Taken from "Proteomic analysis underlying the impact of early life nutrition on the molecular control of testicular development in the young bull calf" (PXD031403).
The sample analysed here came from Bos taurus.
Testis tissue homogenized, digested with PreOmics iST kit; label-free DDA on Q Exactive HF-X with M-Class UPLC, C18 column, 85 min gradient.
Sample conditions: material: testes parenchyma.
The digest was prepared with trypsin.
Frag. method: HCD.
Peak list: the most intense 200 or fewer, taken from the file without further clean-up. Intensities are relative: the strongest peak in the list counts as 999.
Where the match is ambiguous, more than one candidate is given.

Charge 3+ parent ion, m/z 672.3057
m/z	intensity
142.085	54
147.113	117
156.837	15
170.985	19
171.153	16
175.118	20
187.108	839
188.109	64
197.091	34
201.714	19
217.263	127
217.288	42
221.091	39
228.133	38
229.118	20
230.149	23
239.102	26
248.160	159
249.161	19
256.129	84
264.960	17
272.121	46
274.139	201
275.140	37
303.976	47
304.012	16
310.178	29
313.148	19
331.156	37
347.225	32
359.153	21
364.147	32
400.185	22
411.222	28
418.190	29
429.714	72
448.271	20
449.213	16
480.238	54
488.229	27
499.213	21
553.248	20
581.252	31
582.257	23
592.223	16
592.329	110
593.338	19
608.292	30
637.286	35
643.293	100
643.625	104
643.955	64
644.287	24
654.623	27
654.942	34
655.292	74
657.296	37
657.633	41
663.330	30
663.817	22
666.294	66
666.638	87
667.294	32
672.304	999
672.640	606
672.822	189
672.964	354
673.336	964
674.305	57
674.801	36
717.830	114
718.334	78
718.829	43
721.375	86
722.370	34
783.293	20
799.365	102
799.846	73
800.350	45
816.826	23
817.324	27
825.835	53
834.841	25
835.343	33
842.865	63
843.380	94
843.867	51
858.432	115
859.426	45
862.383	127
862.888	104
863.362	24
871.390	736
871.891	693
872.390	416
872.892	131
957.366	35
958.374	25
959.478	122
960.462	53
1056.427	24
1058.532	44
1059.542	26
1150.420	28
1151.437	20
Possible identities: {"SK(+58.01)GSYSC(+57.02)EVTHEGSTVTK": "75%"}
Measured neutral mass: 2013.895 Da
Peak labels: 672.30 = parent+++, 871.39 = y(16)++, 871.89 = y(16)++ iso1, 672.64 = parent+++ iso1, 872.39 = y(16)++ iso2, 274.14 = b(2), 248.16 = y(2), 872.89 = y(16)++ iso3, 862.38 = y(16)-H2O++, 959.48 = y(9), 147.11 = y(1), 858.43 = y(8), 717.83 = y(13)++, 592.33 = y(6), 862.89 = y(16)-H2O++ iso1, 643.63 = y(17)+++ iso1, 799.37 = y(14)++, 643.29 = y(17)+++, 666.64 = parent-NH3+++, 721.38 = y(7), 256.13 = b(2)-H2O, 718.33 = y(13)++ iso1, 429.71 = y(8)++, 666.29 = parent-H2O+++, 643.96 = y(17)+++ iso2, 842.87 = y(15)++, 674.31 = y(12)++, 480.24 = y(9)++, 825.84 = b(15)-H2O++, 1058.53 = y(10), 275.14 = b(2) iso1, 331.16 = b(3), 674.80 = y(12)++ iso1, 957.37 = b(8), 835.34 = b(15)++ iso1, 347.23 = y(3), 581.25 = b(5), 418.19 = b(4), 1059.54 = y(10) iso1, 958.37 = b(8) iso1, 834.84 = b(15)++, 1056.43 = b(9), 644.29 = y(17)+++ iso3, 230.15 = y(2)-H2O, 582.26 = b(5) iso1, 400.19 = b(4)-H2O, 229.12 = EV internal, 448.27 = y(4), 249.16 = y(2) iso1, 593.34 = y(6) iso1, 313.15 = b(3)-H2O